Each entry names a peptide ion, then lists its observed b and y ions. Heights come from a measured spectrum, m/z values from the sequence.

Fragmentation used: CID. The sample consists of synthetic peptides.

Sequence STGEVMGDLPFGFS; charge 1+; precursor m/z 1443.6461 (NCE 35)
474.219 2 b(5)
554.261 35 y(5)
662.281 2 b(7)
667.345 26 y(6)
777.308 5 b(8)
839.393 10 y(8)
890.392 59 b(9)
970.434 27 y(9)
987.445 4 b(10)
1069.502 9 y(10)
1134.514 23 b(11)
1191.535 17 b(12)
1255.566 8 y(12)
1338.604 100 b(13)

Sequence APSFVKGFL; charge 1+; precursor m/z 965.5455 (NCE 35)
403.198 8 b(4)
464.287 24 y(4)
502.266 28 b(5)
563.355 8 y(5)
630.361 31 b(6)
687.382 21 b(7)
710.424 9 y(6)
797.456 10 y(7)
834.451 100 b(8)
894.508 3 y(8)

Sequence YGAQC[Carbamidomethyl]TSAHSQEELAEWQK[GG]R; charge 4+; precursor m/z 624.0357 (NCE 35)
221.092 18 b(2)
244.470 2 y(4)³⁺
273.161 1 y(3)²⁺
287.484 2 y(5)³⁺
292.129 11 b(3)
311.163 1 y(6)³⁺
348.858 3 y(7)³⁺
366.201 47 y(4)²⁺
391.872 1 y(8)³⁺
417.257 58 y(2)
420.188 11 b(4)
430.722 11 y(5)²⁺
466.241 21 y(6)²⁺
477.572 2 y(10)³⁺
488.701 7 b(9)²⁺
506.583 5 y(11)³⁺
522.783 18 y(7)²⁺
532.217 7 b(10)²⁺
545.315 97 y(3)
552.269 11 y(12)³⁺
575.948 9 y(13)³⁺
580.218 13 b(5)
587.304 16 y(8)²⁺
596.246 75 b(11)²⁺
604.959 21 y(14)³⁺
638.642 9 y(15)³⁺
651.826 4 y(9)²⁺
660.767 11 b(12)²⁺
681.266 5 b(6)
691.985 80 y(16)³⁺
715.855 8 y(10)²⁺
725.289 100 b(13)²⁺
731.395 95 y(4)
734.671 44 y(17)³⁺
758.350 91 y(18)³⁺
759.371 48 y(11)²⁺
768.298 19 b(7)
773.675 25 b(19)³⁺
777.357 51 y(19)³⁺
781.831 35 b(14)²⁺
817.349 35 b(15)²⁺
827.900 8 y(12)²⁺
839.335 4 b(8)
860.437 46 y(5)
863.419 6 y(13)²⁺
881.870 36 b(16)²⁺
906.935 3 y(14)²⁺
931.474 18 y(6)
957.459 10 y(15)²⁺
974.910 5 b(17)²⁺
976.394 4 b(9)
1037.474 6 y(16)²⁺
1038.939 4 b(18)²⁺
1044.558 2 y(7)
1063.426 1 b(10)
1101.503 3 y(17)²⁺
1191.485 1 b(11)
1320.527 1 b(12)

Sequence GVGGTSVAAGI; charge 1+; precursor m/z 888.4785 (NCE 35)
372.188 6 b(5)
430.266 9 y(5)
459.220 3 b(6)
517.298 9 y(6)
558.288 31 b(7)
618.346 6 y(7)
629.325 34 b(8)
675.367 6 y(8)
700.362 100 b(9)
732.389 57 y(9)
757.384 49 b(10)

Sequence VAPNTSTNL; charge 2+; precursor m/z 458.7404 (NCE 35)
132.102 2 y(1)
171.113 8 b(2)
246.145 11 y(2)
347.193 21 y(3)
382.208 10 b(4)
434.225 100 y(4)
483.256 92 b(5)
535.272 15 y(5)
570.288 20 b(6)
671.336 11 b(7)
746.368 20 y(7)
785.379 25 b(8)